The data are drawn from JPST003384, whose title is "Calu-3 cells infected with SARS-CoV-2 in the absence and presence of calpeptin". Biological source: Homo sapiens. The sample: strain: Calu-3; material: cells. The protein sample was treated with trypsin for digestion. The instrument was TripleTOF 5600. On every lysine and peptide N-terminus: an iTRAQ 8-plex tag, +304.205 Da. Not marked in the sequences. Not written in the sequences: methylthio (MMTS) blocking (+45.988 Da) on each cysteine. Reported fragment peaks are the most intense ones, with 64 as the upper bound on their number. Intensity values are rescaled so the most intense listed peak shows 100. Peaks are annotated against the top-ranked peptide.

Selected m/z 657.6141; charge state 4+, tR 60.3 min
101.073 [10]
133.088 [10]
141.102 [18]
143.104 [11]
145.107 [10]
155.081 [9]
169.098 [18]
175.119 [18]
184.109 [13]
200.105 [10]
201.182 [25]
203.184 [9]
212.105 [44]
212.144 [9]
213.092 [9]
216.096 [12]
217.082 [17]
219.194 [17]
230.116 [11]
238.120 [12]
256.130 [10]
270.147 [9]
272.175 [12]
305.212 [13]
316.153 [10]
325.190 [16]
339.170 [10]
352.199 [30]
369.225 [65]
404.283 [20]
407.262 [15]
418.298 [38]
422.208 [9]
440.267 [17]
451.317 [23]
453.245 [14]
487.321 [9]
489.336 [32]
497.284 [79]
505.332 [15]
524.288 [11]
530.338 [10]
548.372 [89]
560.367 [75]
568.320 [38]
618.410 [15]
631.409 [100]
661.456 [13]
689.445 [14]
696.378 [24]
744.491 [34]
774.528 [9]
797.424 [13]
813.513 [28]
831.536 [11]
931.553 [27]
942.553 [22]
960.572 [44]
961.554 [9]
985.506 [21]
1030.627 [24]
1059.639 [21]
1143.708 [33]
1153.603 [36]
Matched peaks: y1 +R at 175.119, y2 +P at 272.175, y3 +P at 369.225, y4 +A at 440.267, y5 +G at 497.284, y6 +A at 568.320, y7 +Q at 696.378, y8 +T at 797.424, y10 +ST at 985.506, y12 +PA at 1153.603, b1 +L at 418.298, b2 +A at 489.336, b3 +A at 560.367, b4 +A at 631.409, b5 +I at 744.491, b6 +S at 831.536, b7 +E at 960.572, b8 +V at 1059.639, y3-NH3 at 352.199, b6-H2O at 813.513, b7-H2O at 942.553, int(PA-CO) at 141.102, int(PA) at 169.098, int(QA) at 200.105, int(QT-H2O) at 212.105, int(SQ) at 216.096, int(SE) at 217.082, int(QT) at 230.116, int(PAS-H2O) at 238.120, int(PAS) at 256.130, int(TPA) at 270.147, int(SEV) at 316.153, imm Q at 101.073, cleaved tag at 305.212
Candidates, best first:
  LAAAISEVVSQTPASTTQAGAPPR (confidence 99%)
Chemical formula: C106[13C]7H191N32[15N]O38
Calculated monoisotopic mass: 2626.4233 Da
Mass error: +1.5 ppm
Matched intensity: 65%
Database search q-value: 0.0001
Measured neutral mass: 2626.427 Da